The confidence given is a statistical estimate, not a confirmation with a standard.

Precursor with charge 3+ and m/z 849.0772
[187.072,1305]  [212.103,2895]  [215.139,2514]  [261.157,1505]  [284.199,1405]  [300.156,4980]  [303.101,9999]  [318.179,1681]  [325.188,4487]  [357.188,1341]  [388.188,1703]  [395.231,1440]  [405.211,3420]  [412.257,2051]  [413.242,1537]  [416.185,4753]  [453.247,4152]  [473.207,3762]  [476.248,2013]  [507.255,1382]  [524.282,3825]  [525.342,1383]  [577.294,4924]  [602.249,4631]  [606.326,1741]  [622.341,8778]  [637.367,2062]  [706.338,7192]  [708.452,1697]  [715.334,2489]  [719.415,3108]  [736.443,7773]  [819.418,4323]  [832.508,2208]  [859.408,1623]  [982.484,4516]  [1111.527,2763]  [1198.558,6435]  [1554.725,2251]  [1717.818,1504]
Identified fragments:
y(2)	261.157
y(3)	318.179
y(4)	405.211
y(5)	476.248
y(6)	577.294
y(7)	706.338
y(8)	819.418
y(9)	982.484
y(10)	1111.527
y(11)	1198.558
y(14)	1717.818
y(14) 2+	859.408
b(2)	303.101
b(3)	416.185
b(4)	473.207
b(5)	602.249
b(6)	715.334
a(3)	388.188
GE internal	187.072
ELG internal	300.156
NK[GG] internal	357.188
LGEL internal	413.242
Best match: [Acetyl]-MELGELLYNK[GG]SEYIETASGNK
How sure: secure
Mods: acetylation on the N-terminus and a diglycine remnant of ubiquitin on K10
Molecular formula: C110H173N27O40S
Intensity explained: 59%
Cleavages seen: 16 of 20
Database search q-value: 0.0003
Taxon: Homo sapiens

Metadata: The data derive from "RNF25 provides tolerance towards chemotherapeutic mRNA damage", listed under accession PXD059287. The sample is from Homo sapiens. The sample: strain: HAP1; material: cells; dose: 5 µM; time: 4 hours; extract: diGly (ubiquitin remnant) peptide enrichment. Digestion protease: trypsin. Instrument: Q Exactive Plus, HCD.